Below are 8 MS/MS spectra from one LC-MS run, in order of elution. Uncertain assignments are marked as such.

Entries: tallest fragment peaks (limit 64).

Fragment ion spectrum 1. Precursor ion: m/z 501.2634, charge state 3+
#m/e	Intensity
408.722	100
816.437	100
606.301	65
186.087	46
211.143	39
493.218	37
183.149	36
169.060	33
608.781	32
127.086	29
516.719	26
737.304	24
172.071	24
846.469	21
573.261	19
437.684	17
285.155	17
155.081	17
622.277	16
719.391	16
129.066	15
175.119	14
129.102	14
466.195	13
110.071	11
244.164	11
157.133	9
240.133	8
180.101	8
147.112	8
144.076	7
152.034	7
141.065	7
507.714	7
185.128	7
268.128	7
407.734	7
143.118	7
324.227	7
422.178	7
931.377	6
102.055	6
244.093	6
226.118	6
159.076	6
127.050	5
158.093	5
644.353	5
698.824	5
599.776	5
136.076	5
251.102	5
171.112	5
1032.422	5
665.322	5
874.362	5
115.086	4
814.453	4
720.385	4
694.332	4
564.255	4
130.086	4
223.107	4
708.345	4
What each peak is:
ion	m/z
y1	175.119
y3	422.178
y4	493.218
y5	606.301
y6	719.391
y7	816.437
y7++	408.722
b3	244.093
y1-NH3	158.093
b2-H2O	169.060
a2	159.076
int. PLI	324.227
Best match: ADGVRGQPLIAC[Carbamidomethyl]SR isolated at M+2 (prob. 0.98)
Elemental formula: C61H106N22O20S | Measured neutral mass: 1500.768 Da (M+2 peak)

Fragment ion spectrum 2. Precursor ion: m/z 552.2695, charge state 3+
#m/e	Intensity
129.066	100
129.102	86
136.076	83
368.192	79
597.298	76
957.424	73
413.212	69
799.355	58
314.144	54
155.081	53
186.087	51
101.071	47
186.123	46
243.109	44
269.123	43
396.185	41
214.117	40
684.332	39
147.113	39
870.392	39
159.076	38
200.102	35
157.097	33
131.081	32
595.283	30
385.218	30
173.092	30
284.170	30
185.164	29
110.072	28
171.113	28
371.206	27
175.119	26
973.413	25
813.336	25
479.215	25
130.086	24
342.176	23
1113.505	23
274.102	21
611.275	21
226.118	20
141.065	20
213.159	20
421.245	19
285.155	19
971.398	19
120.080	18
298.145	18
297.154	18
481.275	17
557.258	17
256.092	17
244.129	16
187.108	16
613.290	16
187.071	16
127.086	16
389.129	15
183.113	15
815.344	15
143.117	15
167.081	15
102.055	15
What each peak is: none made
Best match: no peptide assigned
Measured neutral mass: 1653.787 Da

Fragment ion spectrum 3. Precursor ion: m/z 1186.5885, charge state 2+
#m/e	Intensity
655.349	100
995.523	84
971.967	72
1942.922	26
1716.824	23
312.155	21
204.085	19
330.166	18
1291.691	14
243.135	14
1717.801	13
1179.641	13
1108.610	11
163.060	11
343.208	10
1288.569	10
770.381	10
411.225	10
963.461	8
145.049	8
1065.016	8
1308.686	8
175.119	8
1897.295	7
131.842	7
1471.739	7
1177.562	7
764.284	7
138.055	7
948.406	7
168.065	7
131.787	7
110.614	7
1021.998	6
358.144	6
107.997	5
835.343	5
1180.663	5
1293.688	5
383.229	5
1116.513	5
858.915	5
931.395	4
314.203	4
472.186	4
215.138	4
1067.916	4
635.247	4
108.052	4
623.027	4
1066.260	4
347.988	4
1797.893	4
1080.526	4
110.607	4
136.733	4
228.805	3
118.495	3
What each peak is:
ion	m/z
y1	175.119
y3	343.208
y6	655.349
y7	770.381
y9	995.523
y10	1108.610
y11	1179.641
y12	1308.686
y13	1471.739
y17	1942.922
y17++	971.967
y19++	1065.016
b2	243.135
b3	330.166
b15	1716.824
b15++	858.915
y17-NH3++	963.461
b3-H2O	312.155
b4-H2O	411.225
a2	215.138
p-NH3++	1177.562
int. PEM	358.144
int. PEMN	472.186
int. PEMNY	635.247
Best match: LESVPEMNYEALPKDPNTPAR isolated at M+1 (prob. 0.99)
Elemental formula: C103H163N27O35S | Measured neutral mass: 2371.162 Da (M+1 peak)

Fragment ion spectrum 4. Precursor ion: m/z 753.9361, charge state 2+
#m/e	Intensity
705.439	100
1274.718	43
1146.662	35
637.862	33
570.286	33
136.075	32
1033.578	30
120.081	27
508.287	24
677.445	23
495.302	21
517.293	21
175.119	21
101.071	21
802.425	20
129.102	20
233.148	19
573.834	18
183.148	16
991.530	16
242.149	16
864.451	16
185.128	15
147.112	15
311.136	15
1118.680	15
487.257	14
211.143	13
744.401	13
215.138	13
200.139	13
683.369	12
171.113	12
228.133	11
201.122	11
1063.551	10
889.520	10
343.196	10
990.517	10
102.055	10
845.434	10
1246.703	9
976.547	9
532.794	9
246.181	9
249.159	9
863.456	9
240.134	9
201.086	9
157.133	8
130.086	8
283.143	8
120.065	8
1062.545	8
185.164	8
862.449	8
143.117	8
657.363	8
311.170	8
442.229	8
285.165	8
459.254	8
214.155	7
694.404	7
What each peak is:
ion	m/z
y1	120.065
y2	233.148
y8	802.425
b3	285.165
b5	495.302
b7	705.439
b9	889.520
b10	976.547
b11	1033.578
b11++	517.293
b12	1146.662
b12++	573.834
b13	1274.718
b13++	637.862
b14++	694.404
y1-H2O	102.055
y2-H2O	215.138
y3-H2O	343.196
b11-H2O++	508.287
a2	101.071
a7	677.445
int. GL-CO	143.117
int. GL	171.113
int. PI-CO	183.148
int. PI	211.143
int. LQ-CO	214.155
int. LQ	242.149
int. PSSGL	442.229
int. PSSGLQ	570.286
Best match: AGRPIPIPSSGLQIT (prob. 0.99)
Elemental formula: C67H115N19O20 | Measured neutral mass: 1505.858 Da

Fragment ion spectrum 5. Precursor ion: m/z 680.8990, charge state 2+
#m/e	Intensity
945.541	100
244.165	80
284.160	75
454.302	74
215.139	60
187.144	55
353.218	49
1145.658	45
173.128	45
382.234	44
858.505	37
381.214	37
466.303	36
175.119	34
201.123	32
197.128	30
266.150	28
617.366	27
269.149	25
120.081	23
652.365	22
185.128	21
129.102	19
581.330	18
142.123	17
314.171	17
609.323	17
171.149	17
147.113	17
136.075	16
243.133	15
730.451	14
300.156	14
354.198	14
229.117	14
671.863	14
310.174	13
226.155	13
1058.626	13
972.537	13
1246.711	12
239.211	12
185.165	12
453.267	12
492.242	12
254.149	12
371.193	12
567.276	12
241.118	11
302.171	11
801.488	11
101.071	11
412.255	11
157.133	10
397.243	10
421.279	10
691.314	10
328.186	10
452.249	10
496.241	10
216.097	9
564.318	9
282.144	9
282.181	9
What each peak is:
ion	m/z
y1	147.113
y2	244.165
y4	454.302
y5	617.366
y6	730.451
y7	801.488
y8	858.505
y9	945.541
y10	1058.626
y11	1145.658
y12	1246.711
b2	215.139
b3	302.171
y1-H2O	129.102
y2-H2O	226.155
b2-H2O	197.128
b3-H2O	284.160
b4-H2O	397.243
a2	187.144
int. AL-CO	157.133
int. SI-CO	173.128
int. AL	185.128
int. SI	201.123
int. SGA	216.097
immonium Y	136.075
Best match: ITSISGALYPLPK isolated at M+1 (prob. 0.99)
Elemental formula: C64H106N14O18 | Measured neutral mass: 1359.783 Da (M+1 peak)

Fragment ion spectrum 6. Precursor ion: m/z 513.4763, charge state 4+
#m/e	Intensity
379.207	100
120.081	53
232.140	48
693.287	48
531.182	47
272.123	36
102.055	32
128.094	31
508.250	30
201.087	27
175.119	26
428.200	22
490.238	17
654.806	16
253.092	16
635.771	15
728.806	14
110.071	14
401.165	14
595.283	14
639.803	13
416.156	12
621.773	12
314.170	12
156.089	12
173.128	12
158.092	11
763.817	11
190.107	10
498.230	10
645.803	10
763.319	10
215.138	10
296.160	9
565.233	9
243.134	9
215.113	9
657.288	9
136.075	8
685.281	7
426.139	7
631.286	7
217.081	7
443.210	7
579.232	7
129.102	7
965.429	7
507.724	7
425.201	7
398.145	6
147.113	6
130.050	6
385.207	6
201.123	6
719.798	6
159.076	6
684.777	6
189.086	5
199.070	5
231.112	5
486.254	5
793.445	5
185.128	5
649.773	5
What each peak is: none made
Best match: none found
Measured neutral mass: 2049.876 Da

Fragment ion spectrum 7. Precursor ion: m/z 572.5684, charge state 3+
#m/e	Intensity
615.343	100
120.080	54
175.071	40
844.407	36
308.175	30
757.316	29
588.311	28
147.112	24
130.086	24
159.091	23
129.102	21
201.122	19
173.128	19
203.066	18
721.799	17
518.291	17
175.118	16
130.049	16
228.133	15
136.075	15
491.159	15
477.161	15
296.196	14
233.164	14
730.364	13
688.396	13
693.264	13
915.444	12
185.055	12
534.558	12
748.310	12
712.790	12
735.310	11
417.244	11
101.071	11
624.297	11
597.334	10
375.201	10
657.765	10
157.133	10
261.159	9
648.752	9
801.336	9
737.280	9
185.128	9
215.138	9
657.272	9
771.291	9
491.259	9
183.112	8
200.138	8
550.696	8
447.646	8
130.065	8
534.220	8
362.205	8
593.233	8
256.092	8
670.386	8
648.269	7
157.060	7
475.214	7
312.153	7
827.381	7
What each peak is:
ion	m/z
y1	147.112
y4	491.259
y5	588.311
y10++	657.272
y11++	721.799
y12++	757.316
y13+++	534.220
b2	203.066
y1-H2O	129.102
y1-NH3	130.086
y10-H2O++	648.269
y11-H2O++	712.790
y12-H2O++	748.310
b2-H2O	185.055
b3-H2O	256.092
a2	175.071
immonium F	120.080
immonium Y	136.075
immonium W	159.091
y13+++ isotope	534.558
Best match: DSAEYTFEFPTGWK plus a calcium ion in place of two protons (+37.947 Da), site not determined (prob. 0.40)
Measured neutral mass: 1714.683 Da

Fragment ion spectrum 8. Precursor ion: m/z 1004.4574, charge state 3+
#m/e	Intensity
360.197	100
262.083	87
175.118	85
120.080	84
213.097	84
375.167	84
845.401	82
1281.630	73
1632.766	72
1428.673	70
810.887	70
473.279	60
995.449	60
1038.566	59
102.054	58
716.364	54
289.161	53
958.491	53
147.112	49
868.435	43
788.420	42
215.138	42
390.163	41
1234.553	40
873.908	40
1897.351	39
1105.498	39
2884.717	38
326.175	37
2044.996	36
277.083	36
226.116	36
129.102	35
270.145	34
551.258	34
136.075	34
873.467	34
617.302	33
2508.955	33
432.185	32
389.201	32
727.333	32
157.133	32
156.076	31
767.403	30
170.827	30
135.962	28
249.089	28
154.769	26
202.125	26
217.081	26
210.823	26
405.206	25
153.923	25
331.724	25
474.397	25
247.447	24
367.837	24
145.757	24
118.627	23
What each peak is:
ion	m/z
y1	175.118
y2	289.161
y3	360.197
y4	473.279
y6	716.364
y7	845.401
y8	958.491
y10	1234.553
b4	389.201
b6	617.302
b3-H2O	270.145
immonium E	102.054
Best match: SSLTEVDQEEDNISEVEM[Oxidation]IENEIANR isolated at M+2 (prob. 0.90)
Elemental formula: C121H197N33O54S | Measured neutral mass: 3010.350 Da (M+2 peak)

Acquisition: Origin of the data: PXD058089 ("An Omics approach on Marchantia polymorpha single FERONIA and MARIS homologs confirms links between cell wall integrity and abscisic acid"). Organism of origin: Marchantia polymorpha. The sample: run type: fraction series; material: thallus with rhizoids; pooled conditions: Tak-1, Tak-2, Mpfer-1, Mpmri-1; extract: strong cation exchange fractionation; fraction: SCX fraction 6. Peptides were generated by digestion with trypsin. Spectra were acquired by HCD fragmentation; the instrument was Q Exactive Plus.